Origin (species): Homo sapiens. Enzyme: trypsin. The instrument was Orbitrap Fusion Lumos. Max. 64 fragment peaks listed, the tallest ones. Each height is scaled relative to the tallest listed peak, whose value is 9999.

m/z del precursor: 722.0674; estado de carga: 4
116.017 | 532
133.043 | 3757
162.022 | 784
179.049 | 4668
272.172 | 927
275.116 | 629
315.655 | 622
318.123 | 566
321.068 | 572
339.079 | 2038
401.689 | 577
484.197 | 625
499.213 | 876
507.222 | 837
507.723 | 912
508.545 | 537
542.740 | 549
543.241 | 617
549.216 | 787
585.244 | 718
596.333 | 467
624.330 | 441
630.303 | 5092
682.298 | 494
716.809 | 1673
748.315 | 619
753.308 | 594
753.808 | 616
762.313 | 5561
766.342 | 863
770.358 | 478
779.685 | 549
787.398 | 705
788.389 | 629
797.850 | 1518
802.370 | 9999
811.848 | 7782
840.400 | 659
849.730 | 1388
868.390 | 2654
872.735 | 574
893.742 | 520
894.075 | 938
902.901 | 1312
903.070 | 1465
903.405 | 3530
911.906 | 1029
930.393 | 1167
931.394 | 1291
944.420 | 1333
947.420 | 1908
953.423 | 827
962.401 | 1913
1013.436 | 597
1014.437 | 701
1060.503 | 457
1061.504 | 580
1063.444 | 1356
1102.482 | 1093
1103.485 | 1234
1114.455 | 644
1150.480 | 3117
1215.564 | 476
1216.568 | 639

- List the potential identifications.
  VSC[+57.0215]HTTC[+57.0215]YRPTC[+57.0215]VISTC[+57.0215]PRPLC[+57.0215]C[+57.0215]
ID confidence: confident
Competing matches: -

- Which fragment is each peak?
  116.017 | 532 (?)
133.043 | 3757 (Imm-C(cam))
162.022 | 784 (?)
179.049 | 4668 (y1)
272.172 | 927 (?)
275.116 | 629 (?)
315.655 | 622 (?)
318.123 | 566 (?)
321.068 | 572 (y2-H2O)
339.079 | 2038 (y2)
401.689 | 577 (y6²⁺)
484.197 | 625 (b4)
499.213 | 876 (?)
507.222 | 837 (?)
507.723 | 912 (?)
508.545 | 537 (b12³⁺)
542.740 | 549 (?)
543.241 | 617 (?)
549.216 | 787 (y4)
585.244 | 718 (b5)
596.333 | 467 (?)
624.330 | 441 (int. PRPLC[+57.0215])
630.303 | 5092 (?)
682.298 | 494 (b11²⁺)
716.809 | 1673 (?)
748.315 | 619 (?)
753.308 | 594 (b12-H2O²⁺)
753.808 | 616 (b12-H2O²⁺ M+1)
762.313 | 5561 (b12²⁺)
766.342 | 863 (?)
770.358 | 478 (?)
779.685 | 549 (b19³⁺)
787.398 | 705 (?)
788.389 | 629 (?)
797.850 | 1518 (?)
802.370 | 9999 (y6)
811.848 | 7782 (b13²⁺)
840.400 | 659 (?)
849.730 | 1388 (b21³⁺)
868.390 | 2654 (b14²⁺)
872.735 | 574 (?)
893.742 | 520 (?)
894.075 | 938 (?)
902.901 | 1312 (b15-H2O²⁺)
903.070 | 1465 (b22³⁺)
903.405 | 3530 (b22³⁺ M+1)
911.906 | 1029 (b15²⁺)
930.393 | 1167 (?)
931.394 | 1291 (?)
944.420 | 1333 (?)
947.420 | 1908 (?)
953.423 | 827 (b16-H2O²⁺)
962.401 | 1913 (y7)
1013.436 | 597 (?)
1014.437 | 701 (?)
1060.503 | 457 (?)
1061.504 | 580 (?)
1063.444 | 1356 (y8)
1102.482 | 1093 (?)
1103.485 | 1234 (?)
1114.455 | 644 (?)
1150.480 | 3117 (y9)
1215.564 | 476 (?)
1216.568 | 639 (?)

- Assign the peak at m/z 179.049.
  At m/z 179.049 the ion is y1, which denotes the last residue (C), charge 1+.

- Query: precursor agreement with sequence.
  The theoretical m/z is 722.0665, which gives an error of +1.2 ppm.

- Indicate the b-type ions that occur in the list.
  b4, b5, b11, b12, b13, b14, b15, b19, b21 and b22.

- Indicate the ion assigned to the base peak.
  The identity of the m/z 802.370 peak is y6: the last 6 residues (PRPLCC), charge 1+.